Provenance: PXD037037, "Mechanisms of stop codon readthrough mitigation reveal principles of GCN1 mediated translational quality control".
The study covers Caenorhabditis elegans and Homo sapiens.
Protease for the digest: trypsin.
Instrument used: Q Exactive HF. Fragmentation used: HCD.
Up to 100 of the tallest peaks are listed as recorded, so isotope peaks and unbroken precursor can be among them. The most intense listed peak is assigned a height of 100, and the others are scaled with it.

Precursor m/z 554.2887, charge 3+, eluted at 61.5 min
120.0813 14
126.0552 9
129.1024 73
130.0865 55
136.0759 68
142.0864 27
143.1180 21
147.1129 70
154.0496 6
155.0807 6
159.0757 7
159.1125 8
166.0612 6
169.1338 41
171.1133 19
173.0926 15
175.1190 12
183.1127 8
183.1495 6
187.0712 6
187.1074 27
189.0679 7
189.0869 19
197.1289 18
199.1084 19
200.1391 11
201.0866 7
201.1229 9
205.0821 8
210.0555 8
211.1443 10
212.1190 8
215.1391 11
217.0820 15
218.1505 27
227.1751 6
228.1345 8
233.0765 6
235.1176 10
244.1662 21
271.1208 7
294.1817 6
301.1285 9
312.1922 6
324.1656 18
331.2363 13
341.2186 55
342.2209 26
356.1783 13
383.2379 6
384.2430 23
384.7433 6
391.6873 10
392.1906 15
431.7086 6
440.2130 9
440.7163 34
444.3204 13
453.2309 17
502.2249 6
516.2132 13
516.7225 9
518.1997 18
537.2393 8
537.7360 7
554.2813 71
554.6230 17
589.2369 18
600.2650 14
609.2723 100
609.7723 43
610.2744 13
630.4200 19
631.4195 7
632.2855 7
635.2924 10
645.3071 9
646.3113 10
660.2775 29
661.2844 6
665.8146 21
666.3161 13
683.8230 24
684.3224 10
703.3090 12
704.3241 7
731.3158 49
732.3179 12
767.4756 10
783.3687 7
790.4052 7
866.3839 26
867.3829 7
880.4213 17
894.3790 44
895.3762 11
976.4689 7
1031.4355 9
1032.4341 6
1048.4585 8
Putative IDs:
1) MRDDAAAYHK(cm)LLAK (prob. 75%)
Observed mass: 1659.844 Da
Explained peaks: 609.2723 b10^2+, 129.1024 y1-H2O, 147.1129 y1, 136.0759 Y immonium, 130.0865 y1-NH3, 731.3158 b7, 894.3790 b8, 609.7723 b10^2+ isotope, 660.2775 b6, 218.1505 y2, 866.3839 a8, 384.2430 y6^2+, 665.8146 b11^2+, 630.4200 y5, 518.1997 b4, 324.1656 HK(cm) internal, 589.2369 b5, 600.2650 b10-H2O^2+, 610.2744 b10^2+ 2nd isotope, 444.3204 y4, 666.3161 b11^2+ isotope, 331.2363 y3, 732.3179 b7 isotope, 200.1391 y2-H2O, 895.3762 b8 isotope, 767.4756 y6, 201.1229 y2-NH3, 1031.4355 b9, 301.1285 YH internal, 632.2855 a6, 867.3829 a8 isotope, 631.4195 y5 isotope, 159.0757 DA-CO internal, 271.1208 b2-NH3, 187.0712 DA internal, 384.7433 y6^2+ isotope, 227.1751 LL internal, 661.2844 b6 isotope, 1032.4341 b9 isotope